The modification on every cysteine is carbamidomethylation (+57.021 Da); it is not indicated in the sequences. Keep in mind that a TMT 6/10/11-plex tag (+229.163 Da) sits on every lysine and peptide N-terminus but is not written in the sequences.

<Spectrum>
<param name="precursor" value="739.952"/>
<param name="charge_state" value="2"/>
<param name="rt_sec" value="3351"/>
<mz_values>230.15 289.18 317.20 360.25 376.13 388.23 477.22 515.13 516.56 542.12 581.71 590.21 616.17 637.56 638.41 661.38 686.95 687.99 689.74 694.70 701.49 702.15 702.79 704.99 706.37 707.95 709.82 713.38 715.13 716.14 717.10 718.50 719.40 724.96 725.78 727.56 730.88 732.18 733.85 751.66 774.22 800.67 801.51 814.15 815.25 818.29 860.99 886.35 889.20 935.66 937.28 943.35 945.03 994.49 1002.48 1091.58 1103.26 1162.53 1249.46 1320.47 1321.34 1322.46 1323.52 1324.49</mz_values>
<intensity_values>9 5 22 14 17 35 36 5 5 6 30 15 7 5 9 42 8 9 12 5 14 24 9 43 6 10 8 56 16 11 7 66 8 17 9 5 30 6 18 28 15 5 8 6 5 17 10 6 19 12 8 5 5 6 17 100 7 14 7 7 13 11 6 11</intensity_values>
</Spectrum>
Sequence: SAPGYLAITK (confidence 99%)
Calculated mass: 1477.8910 Da | Bonds covered: 9 of 9 | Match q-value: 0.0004 | Source protein: Carboxypeptidase E (Cpe, Q00493) | Measured neutral mass: 1477.889 Da | Cleavage: one end was not made by the enzyme | Order taken from the database: none
Annotation: 1091.58 (y_8), 704.99 (b_5), 661.38 (y_4), 477.22 (y_2), 388.23 (b_2), 730.88 (precursor-H2O++), 581.71 (y_9++), 317.20 (b_1), 889.20 (b_7), 1002.48 (b_8), 376.13 (y_1), 818.29 (b_6), 774.22 (y_5), 590.21 (y_3), 360.25 (a_2), 1162.53 (y_9), 937.28 (y_6), 994.49 (y_7), 542.12 (b_4), 289.18 (a_1)

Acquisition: Material from Mus musculus was analysed. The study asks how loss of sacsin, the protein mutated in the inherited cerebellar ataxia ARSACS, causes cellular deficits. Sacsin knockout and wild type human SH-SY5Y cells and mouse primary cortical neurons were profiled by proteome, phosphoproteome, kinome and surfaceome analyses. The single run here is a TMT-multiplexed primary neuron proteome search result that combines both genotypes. Digestion of the proteins employed trypsin. Fragmentation type: CID. Fragments were measured at unit resolution, so match them within 0.5 m/z.